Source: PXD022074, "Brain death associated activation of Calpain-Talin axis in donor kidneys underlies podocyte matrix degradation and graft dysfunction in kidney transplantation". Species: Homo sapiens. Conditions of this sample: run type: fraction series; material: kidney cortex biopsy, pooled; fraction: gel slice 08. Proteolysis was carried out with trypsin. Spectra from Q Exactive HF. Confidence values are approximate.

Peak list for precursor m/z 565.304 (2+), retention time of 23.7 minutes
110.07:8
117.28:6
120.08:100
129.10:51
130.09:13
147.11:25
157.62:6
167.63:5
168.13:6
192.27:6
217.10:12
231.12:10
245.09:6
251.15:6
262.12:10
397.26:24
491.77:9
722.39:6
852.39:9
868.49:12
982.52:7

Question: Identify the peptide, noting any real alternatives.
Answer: FNDEVKHIK (prob. 0.99)

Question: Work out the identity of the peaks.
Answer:
H immonium	110.07
F immonium	120.08
y1-H2O+	129.10
y1-NH3+	130.09
y1+	147.11
b2-NH3+	245.09
int. HI	251.15
b2+	262.12
y3+	397.26
y8++	491.77
y7+	868.49

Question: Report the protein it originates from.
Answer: Guanine nucleotide exchange factor VAV2 (VAV2, P52735), residues 713 to 721.

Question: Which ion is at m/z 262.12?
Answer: m/z 262.12 is identified as b2+, representing the first 2 residues (FN), charge 1+.